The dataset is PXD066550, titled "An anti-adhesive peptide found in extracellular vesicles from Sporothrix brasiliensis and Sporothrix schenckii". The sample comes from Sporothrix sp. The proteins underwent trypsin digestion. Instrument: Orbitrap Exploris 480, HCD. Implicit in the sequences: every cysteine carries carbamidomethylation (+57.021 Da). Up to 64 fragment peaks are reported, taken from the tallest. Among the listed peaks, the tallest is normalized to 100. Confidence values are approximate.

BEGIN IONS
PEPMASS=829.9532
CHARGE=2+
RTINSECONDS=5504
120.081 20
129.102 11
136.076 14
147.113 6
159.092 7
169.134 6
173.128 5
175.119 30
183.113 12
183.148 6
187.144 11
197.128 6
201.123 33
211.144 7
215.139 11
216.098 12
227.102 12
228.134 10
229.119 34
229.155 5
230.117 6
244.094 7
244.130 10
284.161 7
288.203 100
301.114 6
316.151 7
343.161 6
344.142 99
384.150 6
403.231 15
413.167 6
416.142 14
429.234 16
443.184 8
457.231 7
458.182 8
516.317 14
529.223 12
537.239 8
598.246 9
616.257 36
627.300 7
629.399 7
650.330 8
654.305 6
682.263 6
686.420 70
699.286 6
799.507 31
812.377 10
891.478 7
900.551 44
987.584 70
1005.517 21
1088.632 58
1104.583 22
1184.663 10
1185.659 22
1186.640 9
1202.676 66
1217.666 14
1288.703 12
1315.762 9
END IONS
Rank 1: IDDLNTSTIGLLDLR
Conf.: 99%
Mods: none; Molecular formula: C71H123N19O26; Calculated mass: 1657.8887 Da; Matched intensity: 68%; Bonds covered: 13 of 14; Measured neutral mass: 1657.892 Da; Residues the ladder does not order: I1-D2
What each peak is:
y1+: 175.119
int. TI-CO: 187.144
int. TI-H2O: 197.128
a2+: 201.123
int. TI: 215.139
int. NT: 216.098
int. LN: 228.134
b2+: 229.119
y2+: 288.203
a3+: 316.151
int. DLN: 343.161
b3+: 344.142
y3+: 403.231
a4+: 429.234
b4+: 457.231
y4+: 516.317
y5+: 629.399
b6-H2O+: 654.305
y6+: 686.420
y7+: 799.507
y8+: 900.551
y9+: 987.584
y10+: 1088.632
y11-H2O+: 1184.663
y11-NH3+: 1185.659
y11+: 1202.676
y12+: 1315.762